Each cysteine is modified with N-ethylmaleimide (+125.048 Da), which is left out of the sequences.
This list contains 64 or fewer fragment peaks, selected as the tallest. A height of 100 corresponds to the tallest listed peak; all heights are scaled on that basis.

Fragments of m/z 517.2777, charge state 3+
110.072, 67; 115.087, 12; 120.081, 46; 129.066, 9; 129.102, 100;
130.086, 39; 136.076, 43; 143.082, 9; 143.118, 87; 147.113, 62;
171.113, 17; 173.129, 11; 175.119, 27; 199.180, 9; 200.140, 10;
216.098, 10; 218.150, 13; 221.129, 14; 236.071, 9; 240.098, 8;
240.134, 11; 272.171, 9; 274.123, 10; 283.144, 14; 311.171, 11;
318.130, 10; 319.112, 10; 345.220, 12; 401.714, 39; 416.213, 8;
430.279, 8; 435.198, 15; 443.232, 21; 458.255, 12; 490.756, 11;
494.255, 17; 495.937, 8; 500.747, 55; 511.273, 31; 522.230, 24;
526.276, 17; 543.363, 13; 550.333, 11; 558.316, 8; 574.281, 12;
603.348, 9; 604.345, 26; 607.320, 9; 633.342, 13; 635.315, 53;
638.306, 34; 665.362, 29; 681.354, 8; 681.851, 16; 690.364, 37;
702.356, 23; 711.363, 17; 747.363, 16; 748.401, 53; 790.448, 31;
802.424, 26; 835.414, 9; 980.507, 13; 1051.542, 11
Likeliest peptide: RYDSILHDFQKK
Match confidence: very high
Competing matches: none
PTMs: none; Chemical formula: C70H108N20O20; Theoretical neutral mass: 1548.8049 Da; Intensity explained: 57%; Bonds covered: 9 of 11; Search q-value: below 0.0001; Protein: Serine/threonine-protein kinase Genghis Khan (gek, Q9W1B0); Location: 861-872; Protein's organism: Drosophila melanogaster; Neutral mass: 1548.811 Da
Peak identities:
110.072, 67 (immonium H); 115.087, 12 (none); 120.081, 46 (immonium F); 129.066, 9 (none); 129.102, 100 (y(1)-H2O);
130.086, 39 (y(1)-NH3); 136.076, 43 (immonium Y); 143.082, 9 (none); 143.118, 87 (none); 147.113, 62 (y(1));
171.113, 17 (none); 173.129, 11 (none); 175.119, 27 (none); 199.180, 9 (none); 200.140, 10 (none);
216.098, 10 (none); 218.150, 13 (none); 221.129, 14 (none); 236.071, 9 (none); 240.098, 8 (none);
240.134, 11 (none); 272.171, 9 (none); 274.123, 10 (none); 283.144, 14 (none); 311.171, 11 (none);
318.130, 10 (none); 319.112, 10 (none); 345.220, 12 (none); 401.714, 39 (y(6) 2+); 416.213, 8 (none);
430.279, 8 (none); 435.198, 15 (b(3)); 443.232, 21 (b(7) 2+); 458.255, 12 (y(7) 2+); 490.756, 11 (none);
494.255, 17 (none); 495.937, 8 (none); 500.747, 55 (b(8) 2+); 511.273, 31 (precursor-H2O 3+); 522.230, 24 (b(4));
526.276, 17 (none); 543.363, 13 (none); 550.333, 11 (y(4)); 558.316, 8 (y(9) 2+); 574.281, 12 (b(9) 2+);
603.348, 9 (none); 604.345, 26 (none); 607.320, 9 (y(10)-NH3 2+); 633.342, 13 (none); 635.315, 53 (b(5));
638.306, 34 (b(10) 2+); 665.362, 29 (y(5)); 681.354, 8 (none); 681.851, 16 (none); 690.364, 37 (none);
702.356, 23 (b(11) 2+); 711.363, 17 (none); 747.363, 16 (none); 748.401, 53 (b(6)); 790.448, 31 (none);
802.424, 26 (y(6)); 835.414, 9 (none); 980.507, 13 (none); 1051.542, 11 (none)

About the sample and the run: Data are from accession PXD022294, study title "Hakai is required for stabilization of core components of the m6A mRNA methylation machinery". Species: Drosophila melanogaster. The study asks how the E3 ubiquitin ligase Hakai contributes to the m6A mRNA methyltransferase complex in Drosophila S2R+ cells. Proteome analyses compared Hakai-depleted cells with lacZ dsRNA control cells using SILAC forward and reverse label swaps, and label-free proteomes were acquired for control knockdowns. Sample conditions: strain: S2R+; material: cells; genotype: control knockdown (lacZ dsRNA). Proteins were cut into peptides with trypsin. Spectra from Q Exactive Plus, fragmentation method HCD.